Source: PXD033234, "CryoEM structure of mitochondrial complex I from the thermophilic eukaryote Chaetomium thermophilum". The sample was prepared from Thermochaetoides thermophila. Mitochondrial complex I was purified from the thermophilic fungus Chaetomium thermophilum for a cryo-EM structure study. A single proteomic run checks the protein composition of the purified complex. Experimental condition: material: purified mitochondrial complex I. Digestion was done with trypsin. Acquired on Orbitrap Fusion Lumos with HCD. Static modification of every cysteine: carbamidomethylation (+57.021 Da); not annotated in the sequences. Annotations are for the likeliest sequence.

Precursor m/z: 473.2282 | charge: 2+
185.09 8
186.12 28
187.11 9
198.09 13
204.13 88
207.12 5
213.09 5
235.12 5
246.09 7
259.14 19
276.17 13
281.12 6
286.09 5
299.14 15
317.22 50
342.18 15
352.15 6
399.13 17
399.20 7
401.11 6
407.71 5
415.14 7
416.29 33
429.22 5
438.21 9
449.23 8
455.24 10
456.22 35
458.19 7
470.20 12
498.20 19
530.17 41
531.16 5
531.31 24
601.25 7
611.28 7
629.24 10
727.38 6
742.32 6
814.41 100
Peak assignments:
186.12: y2-H2O
187.11: y2-NH3
204.13: y2
317.22: y3
399.13: int D[Dehydrated]WD
399.20: y7-NH3^2
407.71: y7^2
415.14: b3
416.29: y4
498.20: int D[Dehydrated]WDV
530.17: b4
531.31: y5
601.25: a5
629.24: b5
742.32: b6
814.41: y7
Candidate: MD[Dehydrated]WDVLGK
Est. probability: 85%
PTMs: dehydration on D2; Molecular formula: C43H64N10O12S; Calculated mass: 944.4426 Da; Mass error: -0.8 ppm; Matched intensity: 66%; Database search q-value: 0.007; Observed mass: 944.442 Da; Stretches of unproven order: D2-W3, G7-K8